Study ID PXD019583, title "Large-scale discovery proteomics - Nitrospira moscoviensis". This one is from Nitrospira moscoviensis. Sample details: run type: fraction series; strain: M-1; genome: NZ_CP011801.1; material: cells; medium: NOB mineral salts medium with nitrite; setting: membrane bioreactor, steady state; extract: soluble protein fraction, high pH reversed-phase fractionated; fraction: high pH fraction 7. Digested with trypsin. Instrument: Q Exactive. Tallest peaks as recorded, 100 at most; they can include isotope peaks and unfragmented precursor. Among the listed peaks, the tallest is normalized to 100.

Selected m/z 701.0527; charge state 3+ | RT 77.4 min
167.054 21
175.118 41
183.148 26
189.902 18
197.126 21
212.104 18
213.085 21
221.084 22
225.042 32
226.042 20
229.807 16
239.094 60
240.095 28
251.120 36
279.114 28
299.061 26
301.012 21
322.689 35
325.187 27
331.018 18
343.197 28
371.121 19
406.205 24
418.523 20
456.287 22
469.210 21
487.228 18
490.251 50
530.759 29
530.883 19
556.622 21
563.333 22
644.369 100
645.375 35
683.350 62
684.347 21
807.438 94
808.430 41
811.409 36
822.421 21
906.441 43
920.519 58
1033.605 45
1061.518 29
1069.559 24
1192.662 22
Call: VHSYPVQVSALIYPLGTTR, 0.90
Mods: none; Precursor error: -0.2 ppm; Share of listed intensity explained: 46%; Protein: Outer membrane protein beta-barrel domain-containing protein (NITMOv2_2544, A0A0K2GEE2); Organism: Nitrospira moscoviensis
Peaks accounted for: 175.12 = y_1; 197.13 = int PV; 322.69 = y_6^2+; 325.19 = int PVQ; 406.21 = b_7^2+; 487.23 = b_4; 490.25 = b_9-H2O^2+; 644.37 = y_6; 645.38 = y_6 isotope; 683.35 = b_6; 684.35 = b_6 isotope; 807.44 = y_7; 811.41 = b_7; 920.52 = y_8; 1033.61 = y_9